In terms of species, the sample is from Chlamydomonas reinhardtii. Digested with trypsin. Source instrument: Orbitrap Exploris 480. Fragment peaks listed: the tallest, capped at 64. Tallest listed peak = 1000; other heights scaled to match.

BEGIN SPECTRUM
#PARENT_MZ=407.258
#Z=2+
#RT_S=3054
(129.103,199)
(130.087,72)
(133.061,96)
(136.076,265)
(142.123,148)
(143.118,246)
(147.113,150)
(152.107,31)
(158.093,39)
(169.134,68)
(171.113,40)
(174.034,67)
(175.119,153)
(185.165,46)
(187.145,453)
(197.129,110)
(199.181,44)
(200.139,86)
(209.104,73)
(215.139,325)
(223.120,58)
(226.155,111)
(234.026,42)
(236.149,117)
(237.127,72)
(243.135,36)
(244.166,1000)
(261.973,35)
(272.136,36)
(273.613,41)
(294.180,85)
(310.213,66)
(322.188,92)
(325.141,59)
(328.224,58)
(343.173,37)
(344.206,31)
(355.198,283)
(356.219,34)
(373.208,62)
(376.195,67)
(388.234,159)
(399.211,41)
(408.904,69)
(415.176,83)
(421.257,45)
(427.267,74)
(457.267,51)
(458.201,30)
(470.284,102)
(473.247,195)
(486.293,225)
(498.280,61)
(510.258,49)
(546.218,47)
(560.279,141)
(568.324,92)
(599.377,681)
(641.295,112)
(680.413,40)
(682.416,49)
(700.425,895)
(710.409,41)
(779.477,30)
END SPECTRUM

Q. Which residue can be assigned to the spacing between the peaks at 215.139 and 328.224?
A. The two peaks differ by 113.085; this matches leucine or isoleucine (L/I), residue mass 113.084.

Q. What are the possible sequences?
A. ITLLEPK, 99%

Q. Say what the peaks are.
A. 244.166 [y2], 700.425 [y6], 599.377 [y5], 187.145 [a2], 215.139 [b2], 355.198 [y3-H2O], 486.293 [y4], 129.103 [y1-H2O], 147.113 [y1], 226.155 [y2-H2O], 197.129 [b2-H2O], 130.087 [y1-NH3], 310.213 [b3-H2O], 373.208 [y3], 328.224 [b3], 457.267 [int. TLLE], 682.416 [y6-H2O], 243.135 [int. LE], 356.219 [int. LLE]

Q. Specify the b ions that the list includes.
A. b2 and b3.

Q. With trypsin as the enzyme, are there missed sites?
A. Count: 0.

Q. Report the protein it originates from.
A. Photosystem II protein PSBS1 (PSBS1, A8HPM2), residues 155 to 161; the same sequence is also encoded elsewhere (other genes: 1).